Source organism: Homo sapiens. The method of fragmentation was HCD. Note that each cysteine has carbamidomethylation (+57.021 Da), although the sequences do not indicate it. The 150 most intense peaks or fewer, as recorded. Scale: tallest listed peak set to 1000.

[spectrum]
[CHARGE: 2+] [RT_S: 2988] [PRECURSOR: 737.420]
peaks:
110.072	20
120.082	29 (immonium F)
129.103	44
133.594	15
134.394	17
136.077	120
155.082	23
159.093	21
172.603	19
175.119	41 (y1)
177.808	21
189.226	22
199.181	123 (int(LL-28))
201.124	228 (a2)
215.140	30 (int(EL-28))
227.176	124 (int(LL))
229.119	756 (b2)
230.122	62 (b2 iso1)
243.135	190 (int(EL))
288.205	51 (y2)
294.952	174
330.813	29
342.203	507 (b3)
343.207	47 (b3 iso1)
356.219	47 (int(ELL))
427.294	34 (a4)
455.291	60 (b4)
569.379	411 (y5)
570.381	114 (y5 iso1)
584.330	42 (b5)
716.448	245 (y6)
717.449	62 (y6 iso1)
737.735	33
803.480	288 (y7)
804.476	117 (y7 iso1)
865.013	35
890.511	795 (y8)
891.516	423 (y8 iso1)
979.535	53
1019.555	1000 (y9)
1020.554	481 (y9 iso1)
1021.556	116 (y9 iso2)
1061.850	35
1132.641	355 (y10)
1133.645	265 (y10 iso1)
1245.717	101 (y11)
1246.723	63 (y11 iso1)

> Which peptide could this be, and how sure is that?
VELLESSFPAILR, probability 0.99

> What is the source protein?
Aspartate beta-hydroxylase domain-containing protein 1 (ASPHD1, Q5U4P2), residues 210 to 222.